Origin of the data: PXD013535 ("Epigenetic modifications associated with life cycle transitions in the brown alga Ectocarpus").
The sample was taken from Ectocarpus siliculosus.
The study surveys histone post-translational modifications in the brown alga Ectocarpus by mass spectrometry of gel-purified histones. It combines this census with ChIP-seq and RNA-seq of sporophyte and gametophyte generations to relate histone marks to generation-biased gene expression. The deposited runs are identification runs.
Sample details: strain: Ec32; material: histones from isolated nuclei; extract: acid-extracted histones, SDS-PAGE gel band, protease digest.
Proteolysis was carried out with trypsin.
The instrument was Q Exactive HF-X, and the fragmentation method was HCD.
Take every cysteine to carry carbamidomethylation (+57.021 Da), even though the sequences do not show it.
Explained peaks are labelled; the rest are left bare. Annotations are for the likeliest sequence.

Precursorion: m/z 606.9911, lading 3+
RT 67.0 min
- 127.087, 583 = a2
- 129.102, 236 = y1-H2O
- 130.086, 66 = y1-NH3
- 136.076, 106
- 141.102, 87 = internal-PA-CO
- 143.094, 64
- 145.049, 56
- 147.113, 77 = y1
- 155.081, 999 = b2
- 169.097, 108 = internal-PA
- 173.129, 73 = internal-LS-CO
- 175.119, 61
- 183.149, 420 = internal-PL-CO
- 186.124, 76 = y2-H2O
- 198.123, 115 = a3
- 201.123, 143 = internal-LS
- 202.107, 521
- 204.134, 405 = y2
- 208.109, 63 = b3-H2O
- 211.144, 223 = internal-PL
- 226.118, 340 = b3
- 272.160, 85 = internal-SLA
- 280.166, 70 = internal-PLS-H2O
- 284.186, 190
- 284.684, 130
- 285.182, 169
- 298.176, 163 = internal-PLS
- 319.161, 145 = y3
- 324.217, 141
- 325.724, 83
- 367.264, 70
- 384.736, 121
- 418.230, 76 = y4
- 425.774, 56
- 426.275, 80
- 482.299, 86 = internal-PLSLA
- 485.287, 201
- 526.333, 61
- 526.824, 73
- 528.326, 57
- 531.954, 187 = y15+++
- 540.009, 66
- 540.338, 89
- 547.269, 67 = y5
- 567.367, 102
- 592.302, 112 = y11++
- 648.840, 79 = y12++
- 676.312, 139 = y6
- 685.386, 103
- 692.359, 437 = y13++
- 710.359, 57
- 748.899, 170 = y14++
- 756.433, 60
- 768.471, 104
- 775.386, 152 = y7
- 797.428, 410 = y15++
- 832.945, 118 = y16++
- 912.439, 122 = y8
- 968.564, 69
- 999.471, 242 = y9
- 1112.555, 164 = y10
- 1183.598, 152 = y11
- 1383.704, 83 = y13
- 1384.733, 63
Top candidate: GPAPLSLALSHVEEVDGK
How sure: 0.99
Other possibilities: none
Elemental formula: C80H131N21O27
Mass error: -0.5 ppm
Explained intensity: 71%
Bonds covered: 16 of 17
Organism: Ectocarpus siliculosus
Order taken from the database: G1-P2